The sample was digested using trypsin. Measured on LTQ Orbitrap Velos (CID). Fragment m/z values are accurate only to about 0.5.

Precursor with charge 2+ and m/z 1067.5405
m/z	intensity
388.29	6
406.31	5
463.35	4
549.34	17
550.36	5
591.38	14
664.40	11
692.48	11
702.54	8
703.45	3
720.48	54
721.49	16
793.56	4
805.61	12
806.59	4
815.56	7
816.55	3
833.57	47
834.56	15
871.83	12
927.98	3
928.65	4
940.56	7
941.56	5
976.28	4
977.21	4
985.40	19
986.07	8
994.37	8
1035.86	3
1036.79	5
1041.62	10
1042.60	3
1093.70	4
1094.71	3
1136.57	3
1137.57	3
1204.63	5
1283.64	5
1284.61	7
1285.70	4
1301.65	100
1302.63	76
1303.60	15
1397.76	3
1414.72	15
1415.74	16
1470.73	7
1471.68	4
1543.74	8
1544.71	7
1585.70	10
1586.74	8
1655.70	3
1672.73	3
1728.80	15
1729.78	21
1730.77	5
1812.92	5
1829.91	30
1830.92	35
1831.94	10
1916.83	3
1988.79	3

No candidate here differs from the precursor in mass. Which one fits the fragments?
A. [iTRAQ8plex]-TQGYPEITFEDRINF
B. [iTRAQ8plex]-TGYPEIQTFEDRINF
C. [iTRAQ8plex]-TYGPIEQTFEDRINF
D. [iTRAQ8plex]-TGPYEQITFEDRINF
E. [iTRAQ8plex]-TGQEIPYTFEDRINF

Which one? E, [iTRAQ8plex]-TGQEIPYTFEDRINF. Number of matched b and y ions: 16 for A, 14 for B, 13 for C, 14 for D and 21 for E.

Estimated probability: 0.99
Annotation: 549.34 (y4) | 664.40 (y5) | 793.56 (y6) | 940.56 (y7) | 1041.62 (y8) | 1204.63 (y9) | 1301.65 (y10) | 1414.72 (y11) | 1543.74 (y12) | 1728.80 (y14) | 406.31 (b1) | 463.35 (b2) | 591.38 (b3) | 720.48 (b4) | 833.57 (b5) | 1093.70 (b7) | 1470.73 (b10) | 1585.70 (b11) | 927.98 (b13²⁺) | 1283.64 (y10-H2O) | 1284.61 (y10-NH3) | 1397.76 (y11-NH3) | 702.54 (b4-H2O) | 815.56 (b5-H2O) | 692.48 (a4) | 805.61 (a5) | 550.36 (y4 13C) | 721.49 (b4 13C) | 834.56 (b5 13C) | 941.56 (y7 13C) | 1042.60 (y8 13C) | 1094.71 (b7 13C) | 1285.70 (y10-NH3 13C) | 1302.63 (y10 13C) | 1415.74 (y11 13C) | 1471.68 (b10 13C) | 1544.71 (y12 13C) | 1586.74 (b11 13C)